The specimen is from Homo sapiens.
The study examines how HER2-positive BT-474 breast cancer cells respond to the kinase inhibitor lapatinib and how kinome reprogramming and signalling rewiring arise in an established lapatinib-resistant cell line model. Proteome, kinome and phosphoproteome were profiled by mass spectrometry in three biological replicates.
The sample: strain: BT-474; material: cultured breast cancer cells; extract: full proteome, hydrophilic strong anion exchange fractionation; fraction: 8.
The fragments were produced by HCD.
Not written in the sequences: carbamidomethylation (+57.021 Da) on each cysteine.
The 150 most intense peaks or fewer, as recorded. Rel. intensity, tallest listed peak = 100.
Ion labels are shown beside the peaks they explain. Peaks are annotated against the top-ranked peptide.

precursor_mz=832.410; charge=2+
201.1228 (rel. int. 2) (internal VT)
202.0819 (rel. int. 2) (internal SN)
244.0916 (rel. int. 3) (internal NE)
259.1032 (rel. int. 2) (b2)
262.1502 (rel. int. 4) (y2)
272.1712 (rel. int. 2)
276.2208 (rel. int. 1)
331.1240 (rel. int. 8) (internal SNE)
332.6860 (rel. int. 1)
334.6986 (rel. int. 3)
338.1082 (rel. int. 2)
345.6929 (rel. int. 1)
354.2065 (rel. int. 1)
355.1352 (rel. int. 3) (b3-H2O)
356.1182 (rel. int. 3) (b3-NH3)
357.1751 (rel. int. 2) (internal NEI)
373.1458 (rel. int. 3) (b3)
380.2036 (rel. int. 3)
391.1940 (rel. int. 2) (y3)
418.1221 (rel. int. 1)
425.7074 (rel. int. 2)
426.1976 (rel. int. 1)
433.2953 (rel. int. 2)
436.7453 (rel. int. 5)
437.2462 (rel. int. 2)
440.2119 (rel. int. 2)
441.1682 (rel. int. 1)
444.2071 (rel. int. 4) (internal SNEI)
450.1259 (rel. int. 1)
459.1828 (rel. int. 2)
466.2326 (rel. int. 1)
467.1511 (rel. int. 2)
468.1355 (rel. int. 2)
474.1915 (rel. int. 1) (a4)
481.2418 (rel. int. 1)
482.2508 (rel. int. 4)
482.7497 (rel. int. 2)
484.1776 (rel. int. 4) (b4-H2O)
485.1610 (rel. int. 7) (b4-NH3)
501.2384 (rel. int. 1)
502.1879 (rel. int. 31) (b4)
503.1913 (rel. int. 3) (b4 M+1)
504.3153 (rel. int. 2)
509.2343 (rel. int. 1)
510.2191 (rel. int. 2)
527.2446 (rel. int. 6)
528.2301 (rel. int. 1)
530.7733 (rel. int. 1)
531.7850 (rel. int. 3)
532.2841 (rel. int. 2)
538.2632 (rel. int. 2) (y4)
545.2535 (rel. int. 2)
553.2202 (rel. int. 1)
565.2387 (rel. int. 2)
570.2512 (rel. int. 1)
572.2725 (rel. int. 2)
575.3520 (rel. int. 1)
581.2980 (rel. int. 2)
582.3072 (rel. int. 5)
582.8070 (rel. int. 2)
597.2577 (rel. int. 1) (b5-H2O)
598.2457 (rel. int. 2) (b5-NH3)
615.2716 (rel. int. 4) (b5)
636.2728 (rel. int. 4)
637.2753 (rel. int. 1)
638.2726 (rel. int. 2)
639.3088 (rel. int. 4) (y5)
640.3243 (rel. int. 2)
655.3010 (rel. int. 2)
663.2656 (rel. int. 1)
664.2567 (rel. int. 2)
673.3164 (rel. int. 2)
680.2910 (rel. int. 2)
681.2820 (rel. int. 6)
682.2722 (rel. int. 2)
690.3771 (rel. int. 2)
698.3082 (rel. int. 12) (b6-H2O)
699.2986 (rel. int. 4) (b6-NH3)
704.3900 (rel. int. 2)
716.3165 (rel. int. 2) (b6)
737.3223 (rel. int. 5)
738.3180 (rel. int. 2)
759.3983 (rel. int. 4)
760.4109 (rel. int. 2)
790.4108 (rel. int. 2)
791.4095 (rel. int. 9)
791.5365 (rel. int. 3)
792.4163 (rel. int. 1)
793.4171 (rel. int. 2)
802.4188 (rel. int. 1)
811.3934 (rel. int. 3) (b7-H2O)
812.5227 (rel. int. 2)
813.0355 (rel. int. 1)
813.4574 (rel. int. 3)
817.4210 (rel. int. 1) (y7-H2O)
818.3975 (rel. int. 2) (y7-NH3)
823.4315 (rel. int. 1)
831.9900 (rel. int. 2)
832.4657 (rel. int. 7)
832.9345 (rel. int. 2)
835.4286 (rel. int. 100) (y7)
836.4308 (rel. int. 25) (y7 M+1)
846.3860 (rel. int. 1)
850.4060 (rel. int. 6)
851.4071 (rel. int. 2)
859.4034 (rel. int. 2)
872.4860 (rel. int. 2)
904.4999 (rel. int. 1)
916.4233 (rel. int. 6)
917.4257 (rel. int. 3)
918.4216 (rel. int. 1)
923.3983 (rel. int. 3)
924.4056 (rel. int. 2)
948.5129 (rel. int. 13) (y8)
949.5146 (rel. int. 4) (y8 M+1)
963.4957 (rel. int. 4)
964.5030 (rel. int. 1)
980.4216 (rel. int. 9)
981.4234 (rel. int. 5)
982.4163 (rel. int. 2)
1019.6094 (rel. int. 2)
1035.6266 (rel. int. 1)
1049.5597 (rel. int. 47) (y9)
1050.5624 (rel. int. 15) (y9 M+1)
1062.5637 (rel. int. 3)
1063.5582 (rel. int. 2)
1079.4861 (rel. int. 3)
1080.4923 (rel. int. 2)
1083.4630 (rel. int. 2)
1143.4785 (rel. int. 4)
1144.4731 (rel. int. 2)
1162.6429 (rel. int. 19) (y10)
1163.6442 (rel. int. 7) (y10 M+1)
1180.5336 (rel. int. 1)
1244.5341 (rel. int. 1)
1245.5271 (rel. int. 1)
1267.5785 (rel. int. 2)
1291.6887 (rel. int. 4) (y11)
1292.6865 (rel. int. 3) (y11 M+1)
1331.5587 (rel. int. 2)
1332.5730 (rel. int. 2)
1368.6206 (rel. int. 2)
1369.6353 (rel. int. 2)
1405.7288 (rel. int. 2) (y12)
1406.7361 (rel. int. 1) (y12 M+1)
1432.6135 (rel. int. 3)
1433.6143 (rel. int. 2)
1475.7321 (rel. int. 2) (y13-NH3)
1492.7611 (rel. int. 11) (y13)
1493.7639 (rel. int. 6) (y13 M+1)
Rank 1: (carb)-QSNEITIPVTFESR
ID confidence: strong, 90%
Next best: n/a
Chemical formula: C71H114N20O26
Monoisotopic mass: 1662.8213 Da
Backbone bonds with an ion: 11 of 13
From protein: Heat shock protein beta-1 (HSPB1, P04792)
Protein positions: 175-188
Taxon: Homo sapiens